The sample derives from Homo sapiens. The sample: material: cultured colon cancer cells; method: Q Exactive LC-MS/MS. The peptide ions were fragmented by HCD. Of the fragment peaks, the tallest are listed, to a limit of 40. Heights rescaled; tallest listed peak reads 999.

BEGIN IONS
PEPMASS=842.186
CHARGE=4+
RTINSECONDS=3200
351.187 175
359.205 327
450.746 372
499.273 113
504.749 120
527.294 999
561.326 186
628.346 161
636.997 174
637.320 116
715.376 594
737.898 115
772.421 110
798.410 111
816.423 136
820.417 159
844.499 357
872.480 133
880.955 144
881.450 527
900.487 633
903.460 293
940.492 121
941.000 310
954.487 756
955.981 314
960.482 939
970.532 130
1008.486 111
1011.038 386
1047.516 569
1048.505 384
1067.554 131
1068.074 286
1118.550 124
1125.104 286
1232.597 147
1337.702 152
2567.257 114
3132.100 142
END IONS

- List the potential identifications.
  GHRPIPNQPPTAAHTANFLLNASGSTSTPAPSR 99%

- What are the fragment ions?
  359.21: y3 +PSR; 527.29: y5 +PA; 628.35: y6 +T; 715.38: y7 +S; 816.42: y8 +T; 903.46: y9 +S; 960.48: y10 +G; 1047.52: y11 +S; 1118.55: y12 +A; 1232.60: y13 +N; 351.19: b3 +GHR; 561.33: b5 +PI; 772.42: b7 +PN; 900.49: b8 +Q; 450.75: b8²⁺; 499.27: b9²⁺ +P; 1337.70: b13; 737.90: b14²⁺ +H; 880.96: b17²⁺ +TAN; 954.49: b18²⁺ +F; 1011.04: b19²⁺ +L; 1067.55: b20²⁺ +L; 798.41: y8-H2O

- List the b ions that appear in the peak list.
  b3, b5, b7, b8, b9, b13, b14, b17, b18, b19 and b20.

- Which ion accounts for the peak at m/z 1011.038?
  m/z 1011.038 is identified as b19²⁺, representing the first 19 residues (GHRPIPNQPPTAAHTANFL), charge 2+.

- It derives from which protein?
  ATP-citrate synthase (ACLY, P53396), residues 420 to 452.

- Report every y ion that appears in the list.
  y3, y5, y6, y7, y8, y9, y10, y11, y12 and y13.